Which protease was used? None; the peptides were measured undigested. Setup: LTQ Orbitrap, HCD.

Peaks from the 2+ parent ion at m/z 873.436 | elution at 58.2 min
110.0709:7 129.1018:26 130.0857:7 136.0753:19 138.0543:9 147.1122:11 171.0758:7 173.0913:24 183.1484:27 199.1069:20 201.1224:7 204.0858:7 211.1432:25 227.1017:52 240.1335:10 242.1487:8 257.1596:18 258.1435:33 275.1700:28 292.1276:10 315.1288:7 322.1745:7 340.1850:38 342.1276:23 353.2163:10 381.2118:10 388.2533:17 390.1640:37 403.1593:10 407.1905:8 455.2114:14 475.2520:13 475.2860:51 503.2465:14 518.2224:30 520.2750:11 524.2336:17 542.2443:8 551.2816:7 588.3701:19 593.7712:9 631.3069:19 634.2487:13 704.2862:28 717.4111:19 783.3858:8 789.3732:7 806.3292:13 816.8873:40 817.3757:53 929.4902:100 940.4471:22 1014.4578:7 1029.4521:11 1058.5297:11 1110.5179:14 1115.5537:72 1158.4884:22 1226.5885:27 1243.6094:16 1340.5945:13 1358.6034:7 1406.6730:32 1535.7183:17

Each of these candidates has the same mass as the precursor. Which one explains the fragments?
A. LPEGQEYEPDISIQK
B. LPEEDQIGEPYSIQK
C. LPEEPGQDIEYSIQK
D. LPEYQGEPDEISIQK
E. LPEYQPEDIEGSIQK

D
Matches among the b and y ions: 14 for A, 10 for B, 10 for C, 21 for D and 14 for E.

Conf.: secure
Annotated peaks: 147.11 is y(1) | 275.17 is y(2) | 388.25 is y(3) | 475.29 is y(4) | 588.37 is y(5) | 717.41 is y(6) | 929.49 is y(8) | 1058.53 is y(9) | 1115.55 is y(10) | 1243.61 is y(11) | 1406.67 is y(12) | 1535.72 is y(13) | 816.89 is y(14) 2+ | 211.14 is b(2) | 340.19 is b(3) | 503.25 is b(4) | 631.31 is b(5) | 817.38 is b(7) | 1029.45 is b(9) | 1158.49 is b(10) | 1358.60 is b(12) | 129.10 is y(1)-H2O | 130.09 is y(1)-NH3 | 257.16 is y(2)-H2O | 258.14 is y(2)-NH3 | 1226.59 is y(11)-NH3 | 322.17 is b(3)-H2O | 1340.59 is b(12)-H2O | 183.15 is a(2) | 475.25 is a(4) | 789.37 is a(7) | 199.11 is PE-CO internal | 201.12 is IS internal | 227.10 is PE internal | 242.15 is IQ internal | 292.13 is YQ internal | 315.13 is QGE internal | 342.13 is EPD internal | 390.16 is PEY internal | 455.21 is PDEI internal | 518.22 is PEYQ internal | 542.24 is PDEIS internal | 704.29 is PEYQGE internal | 136.08 is imm(Y)